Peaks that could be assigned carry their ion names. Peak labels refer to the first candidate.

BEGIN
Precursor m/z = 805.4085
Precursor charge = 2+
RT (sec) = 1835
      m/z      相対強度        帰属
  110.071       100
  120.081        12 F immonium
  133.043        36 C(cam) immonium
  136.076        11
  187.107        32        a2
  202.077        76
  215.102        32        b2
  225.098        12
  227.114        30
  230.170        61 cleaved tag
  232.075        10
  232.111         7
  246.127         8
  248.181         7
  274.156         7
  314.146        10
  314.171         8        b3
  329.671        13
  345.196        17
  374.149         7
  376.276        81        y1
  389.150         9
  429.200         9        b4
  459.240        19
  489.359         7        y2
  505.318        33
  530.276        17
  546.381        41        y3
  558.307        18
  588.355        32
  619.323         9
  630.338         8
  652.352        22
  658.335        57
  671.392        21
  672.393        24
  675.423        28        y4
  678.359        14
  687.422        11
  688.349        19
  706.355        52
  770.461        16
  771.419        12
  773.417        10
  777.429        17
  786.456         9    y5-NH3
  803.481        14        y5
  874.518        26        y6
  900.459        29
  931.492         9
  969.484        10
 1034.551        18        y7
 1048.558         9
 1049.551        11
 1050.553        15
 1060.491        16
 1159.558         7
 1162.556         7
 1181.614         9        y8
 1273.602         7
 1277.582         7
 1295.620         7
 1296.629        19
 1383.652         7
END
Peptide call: DVVDFC[+57.0215]AQEGIK[+229.1629]
Estimated confidence: 0.99
Alternative assignments: n/a
Formula: C67[13C]4H113N16[15N]O23S
Monoisotopic mass: 1608.8020 Da
Mass error: +0.2 ppm
Share of listed intensity explained: 32%
Precursor neutral mass: 1608.802 Da

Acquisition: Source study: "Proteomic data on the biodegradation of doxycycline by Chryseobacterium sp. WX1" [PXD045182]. The sample analysed here came from Chryseobacterium sp. P567. Experimental condition: strain: WX1; material: cells; time: 24 h; medium: doxycycline degradation medium. Proteolysis was carried out with trypsin. MS2 spectra: HCD, acquired on Orbitrap Exploris 480.